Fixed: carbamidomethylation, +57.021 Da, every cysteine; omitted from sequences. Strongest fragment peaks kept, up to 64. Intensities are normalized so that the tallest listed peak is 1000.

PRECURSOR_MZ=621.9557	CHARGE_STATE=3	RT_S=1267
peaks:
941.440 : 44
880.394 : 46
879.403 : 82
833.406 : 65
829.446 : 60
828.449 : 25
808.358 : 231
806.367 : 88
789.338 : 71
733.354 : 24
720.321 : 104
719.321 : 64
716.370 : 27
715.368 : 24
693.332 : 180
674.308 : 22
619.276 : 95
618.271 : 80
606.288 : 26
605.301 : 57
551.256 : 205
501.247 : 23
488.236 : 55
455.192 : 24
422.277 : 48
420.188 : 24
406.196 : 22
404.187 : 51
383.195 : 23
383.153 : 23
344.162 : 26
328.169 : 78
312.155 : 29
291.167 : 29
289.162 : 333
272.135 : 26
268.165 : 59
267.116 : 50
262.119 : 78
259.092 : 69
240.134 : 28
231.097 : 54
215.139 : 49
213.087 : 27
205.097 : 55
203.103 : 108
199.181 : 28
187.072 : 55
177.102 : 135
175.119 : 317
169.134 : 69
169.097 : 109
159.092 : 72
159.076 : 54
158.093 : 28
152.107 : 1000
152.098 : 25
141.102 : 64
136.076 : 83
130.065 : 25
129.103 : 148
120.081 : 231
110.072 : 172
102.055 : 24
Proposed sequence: TEKEWDK[+68.0262]ADAAFDNR
Chance of being right: 98%
PTMs: crotonylation on K7 | Precursor error: +0.9 ppm | Matched intensity: 38% | Bond coverage: 11 of 14 | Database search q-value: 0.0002 | Order not fixed by the main ion series: T1-E2, K3-E4
Labelled peaks:
| m/z | ion |
|---|---|
| 102.055 | imm E |
| 120.081 | imm F |
| 158.093 | y1-17 |
| 159.092 | imm W |
| 175.119 | y1 |
| 203.103 | a2 |
| 213.087 | b2-18 |
| 231.097 | b2 |
| 272.135 | y2-17 |
| 289.162 | y2 |
| 383.195 | DK[+68.0262]A internal |
| 404.187 | y3 |
| 488.236 | b4 |
| 551.256 | y4 |
| 674.308 | b5 |
| 693.332 | y6 |
| 789.338 | b6 |
| 808.358 | y7 |
| 879.403 | y8 |
Looks chimeric with: GFGFITPDDGSK/2 at m/z 620.79, with b2 205.097, b3 262.119, y3 291.167, y4 406.196, y6 618.271, y7 719.321

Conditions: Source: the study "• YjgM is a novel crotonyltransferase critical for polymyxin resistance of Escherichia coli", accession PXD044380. Taxonomy: Escherichia coli. The peptides result from digestion with trypsin. Fragmentation by HCD; spectra measured on Q Exactive.